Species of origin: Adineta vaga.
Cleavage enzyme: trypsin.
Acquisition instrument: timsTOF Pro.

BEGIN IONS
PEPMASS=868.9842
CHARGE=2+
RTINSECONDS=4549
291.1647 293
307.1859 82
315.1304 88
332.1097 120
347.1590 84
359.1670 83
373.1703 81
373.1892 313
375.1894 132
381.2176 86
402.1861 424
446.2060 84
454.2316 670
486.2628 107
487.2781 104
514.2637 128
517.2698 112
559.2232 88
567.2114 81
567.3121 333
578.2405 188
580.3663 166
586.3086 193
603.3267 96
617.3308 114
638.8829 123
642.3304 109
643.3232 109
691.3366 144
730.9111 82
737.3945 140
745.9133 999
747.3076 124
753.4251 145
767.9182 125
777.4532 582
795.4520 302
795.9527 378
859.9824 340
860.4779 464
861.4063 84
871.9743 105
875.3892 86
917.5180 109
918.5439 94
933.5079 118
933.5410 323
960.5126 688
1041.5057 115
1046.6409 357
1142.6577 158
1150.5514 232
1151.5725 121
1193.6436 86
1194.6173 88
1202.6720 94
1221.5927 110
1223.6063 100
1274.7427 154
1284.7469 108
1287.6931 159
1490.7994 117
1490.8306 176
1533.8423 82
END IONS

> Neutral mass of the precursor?
1735.954 Da, where the mass equals 2 times (m/z − 1.00728).

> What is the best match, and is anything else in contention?
FVSEDILRPLLYSGK
Confidence: very strong

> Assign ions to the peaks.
{"y13(2+)": 745.91, "b8": 960.51, "y4": 454.23, "y7": 777.45, "precursor-17(2+)": 860.48, "y14(2+) iso1": 795.95, "y9": 1046.64, "precursor-18(2+)": 859.98, "y5": 567.31, "y8": 933.54, "y14(2+)": 795.45, "y3": 291.16, "b5": 578.24, "y13": 1490.83, "y10(2+)": 580.37, "y11": 1274.74, "b6": 691.34, "y13-17(2+)": 737.39, "internal SED": 332.11, "b13": 1533.84}

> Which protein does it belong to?
TATA-binding protein-associated factor 172 (EDS130_LOCUS31756, A0A815F871, Adineta ricciae), residues 1140 to 1154 (not unique: other genes encoding it, 9).

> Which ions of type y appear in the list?
y3, y4, y5, y7, y8, y9, y10, y11, y13 and y14.